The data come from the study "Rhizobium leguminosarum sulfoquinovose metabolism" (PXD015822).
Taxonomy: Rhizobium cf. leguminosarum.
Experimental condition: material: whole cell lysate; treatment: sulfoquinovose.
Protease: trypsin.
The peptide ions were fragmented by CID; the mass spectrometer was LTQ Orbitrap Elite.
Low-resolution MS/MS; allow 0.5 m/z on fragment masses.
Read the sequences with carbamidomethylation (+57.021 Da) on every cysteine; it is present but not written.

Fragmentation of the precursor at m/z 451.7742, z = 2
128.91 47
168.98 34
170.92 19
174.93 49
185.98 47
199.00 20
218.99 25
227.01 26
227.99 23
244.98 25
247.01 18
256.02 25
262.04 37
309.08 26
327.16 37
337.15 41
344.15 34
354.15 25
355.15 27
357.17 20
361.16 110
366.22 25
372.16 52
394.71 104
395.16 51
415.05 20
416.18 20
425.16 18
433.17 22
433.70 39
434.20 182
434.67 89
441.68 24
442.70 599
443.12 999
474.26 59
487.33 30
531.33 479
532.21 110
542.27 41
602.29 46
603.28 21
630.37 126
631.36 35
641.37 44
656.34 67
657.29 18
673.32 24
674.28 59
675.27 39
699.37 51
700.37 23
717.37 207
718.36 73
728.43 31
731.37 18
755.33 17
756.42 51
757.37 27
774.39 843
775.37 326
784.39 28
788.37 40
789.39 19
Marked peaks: 262.04 y2, 361.16 y3, 474.26 y4, 531.33 y5, 630.37 y6, 717.37 y7, 774.39 y8, 185.98 b2, 372.16 b4, 542.27 b6, 641.37 b7, 728.43 b8, 699.37 y7-H2O, 756.42 y8-H2O, 168.98 b2-NH3, 256.02 b3-NH3, 354.15 b4-H2O, 355.15 b4-NH3, 443.12 precursor-H2O++, 532.21 y5 M+1, 631.36 y6 M+1, 718.36 y7 M+1, 775.37 y8 M+1
Possible sequences:
#1 KGSVGIVSR 0.99
Calculated monoisotopic mass: 901.5345 Da
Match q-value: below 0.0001
Observed mass: 901.534 Da